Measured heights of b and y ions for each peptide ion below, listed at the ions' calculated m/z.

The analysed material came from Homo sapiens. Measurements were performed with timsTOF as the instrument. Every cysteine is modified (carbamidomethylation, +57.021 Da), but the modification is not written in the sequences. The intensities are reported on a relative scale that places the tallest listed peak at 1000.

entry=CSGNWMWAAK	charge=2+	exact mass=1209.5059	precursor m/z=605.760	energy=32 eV
#1 248.070 = 816 b2
#2 289.187 = 775 y3
#3 305.091 = 786 b3
#4 419.134 = 725 b4
#5 475.266 = 1000 y4
#6 605.214 = 296 b5
#7 606.307 = 653 y5
#8 736.254 = 979 b6
#9 792.386 = 479 y6
#10 906.429 = 684 y7
#11 963.451 = 684 y8
#12 1050.483 = 786 y9

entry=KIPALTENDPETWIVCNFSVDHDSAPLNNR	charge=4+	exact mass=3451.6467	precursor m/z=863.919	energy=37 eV
#1 410.276 = 699 b4
#2 512.252 = 474 y9^2+
#3 569.765 = 378 y10^2+
#4 613.342 = 276 y5
#5 655.335 = 385 b12^2+
#6 662.816 = 583 y12^2+
#7 684.379 = 263 y6
#8 736.350 = 353 y13^2+
#9 748.375 = 378 b13^2+
#10 771.411 = 224 y7
#11 793.371 = 449 y14^2+
#12 867.493 = 590 b8
#13 873.387 = 1000 y15^2+
#14 886.438 = 173 y8
#15 922.921 = 487 y16^2+
#16 979.463 = 506 y17^2+
#17 982.520 = 346 b9
#18 1023.497 = 122 y9
#19 1065.022 = 596 b18^2+
#20 1072.503 = 359 y18^2+
#21 1123.026 = 603 y19^2+
#22 1138.524 = 340 y10
#23 1208.616 = 282 b11
#24 1309.663 = 192 b12

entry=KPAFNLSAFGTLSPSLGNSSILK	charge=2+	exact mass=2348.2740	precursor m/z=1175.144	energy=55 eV
#1 547.345 = 461 y5
#2 718.409 = 1000 y7
#3 829.457 = 798 b8
#4 976.525 = 731 b9
#5 1015.578 = 327 y10
#6 1033.547 = 683 b10
#7 1334.710 = 87 b13